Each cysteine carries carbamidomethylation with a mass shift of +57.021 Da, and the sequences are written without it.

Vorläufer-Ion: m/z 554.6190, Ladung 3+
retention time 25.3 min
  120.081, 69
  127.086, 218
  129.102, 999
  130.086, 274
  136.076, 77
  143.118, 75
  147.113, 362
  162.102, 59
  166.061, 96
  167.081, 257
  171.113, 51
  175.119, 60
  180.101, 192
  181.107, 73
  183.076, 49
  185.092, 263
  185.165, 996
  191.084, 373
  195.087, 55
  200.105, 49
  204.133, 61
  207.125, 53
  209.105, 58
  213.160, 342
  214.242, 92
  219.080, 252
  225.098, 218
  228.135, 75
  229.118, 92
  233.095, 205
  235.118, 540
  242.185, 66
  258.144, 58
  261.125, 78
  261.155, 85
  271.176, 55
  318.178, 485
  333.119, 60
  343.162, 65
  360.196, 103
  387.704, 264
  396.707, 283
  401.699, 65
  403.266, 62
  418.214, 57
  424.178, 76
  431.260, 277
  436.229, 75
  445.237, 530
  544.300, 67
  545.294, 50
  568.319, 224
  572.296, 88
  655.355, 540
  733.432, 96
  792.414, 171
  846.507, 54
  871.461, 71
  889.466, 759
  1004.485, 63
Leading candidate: VIM(ox)AGGIDPHSHIGGGK
Certainty: 0.99
Could also be: none
Mods: oxidation on M3; Precursor mass error: -0.2 ppm; Intensity explained: 77%; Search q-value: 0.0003; Order not shown by the fragments: V1-I2, A4-I7
Matched peaks: 147.11 = y(1) +K | 204.13 = y(2) +G | 261.16 = y(3) +G | 318.18 = y(4) +G | 431.26 = y(5) +I | 568.32 = y(6) +H | 655.36 = y(7) +S | 792.41 = y(8) +H | 396.71 = y(8)^2 | 889.47 = y(9) +P | 445.24 = y(9)^2 | 1004.49 = y(10) +D | 213.16 = b(2) +VI | 360.20 = b(3) +M(ox) | 129.10 = y(1)-18 | 130.09 = y(1)-17 | 387.70 = y(8)-18^2 | 871.46 = y(9)-18 | 436.23 = y(9)-18^2 | 185.17 = a(2) | 143.12 = int. GI-28 | 171.11 = int. GI | 191.08 = int. M(ox)A-28 | 207.13 = int. PH-28 | 219.08 = int. M(ox)A | 225.10 = int. HS | 228.14 = int. GGI | 229.12 = int. ID | 235.12 = int. PH | 261.13 = int. IM(ox) | 343.16 = int. GGID | 572.30 = int. PHSHI

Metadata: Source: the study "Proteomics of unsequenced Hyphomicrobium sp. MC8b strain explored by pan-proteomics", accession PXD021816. The biological material was derived from Hyphomicrobium sp. MC8b. Protein cleavage by trypsin. Acquired on Q Exactive HF.